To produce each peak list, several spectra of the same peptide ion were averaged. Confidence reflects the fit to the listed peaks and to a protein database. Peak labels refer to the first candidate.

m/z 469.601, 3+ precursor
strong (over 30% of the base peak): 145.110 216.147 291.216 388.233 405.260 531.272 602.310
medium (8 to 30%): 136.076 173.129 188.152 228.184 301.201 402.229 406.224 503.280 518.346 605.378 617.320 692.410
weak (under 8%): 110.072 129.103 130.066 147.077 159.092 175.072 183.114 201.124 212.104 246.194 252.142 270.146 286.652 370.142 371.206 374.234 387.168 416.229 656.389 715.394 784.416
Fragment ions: y(1) = 291.216 | y(2) = 405.260 | y(3) = 518.346 | y(4) = 605.378 | y(5) = 692.410 | b(1) = 216.147 | b(2) = 402.229 | b(3) = 531.272 | b(4) = 602.310 | b(5) = 715.394 | y(2)-NH3 = 388.233 | b(6)-H2O = 784.416 | a(1) = 188.152 | a(2) = 374.234 | internal SS-CO = 147.077 | internal IS-CO = 173.129 | internal SS = 175.072 | internal IS-H2O = 183.114 | internal IS = 201.124 | internal WEA = 387.168 | immonium W = 159.092 | intact tag = 145.110
Match: (+144.10)-AWEAISSLNK(+144.10), 0.99
Mods: an iTRAQ 4-plex tag on the N-terminus and an iTRAQ 4-plex tag on K10
Share of listed intensity explained: 82%
Bond coverage: 9 of 9
Stretches of unproven order: none

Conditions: The biological source of the sample is Plasmodium falciparum. Fragmented using HCD.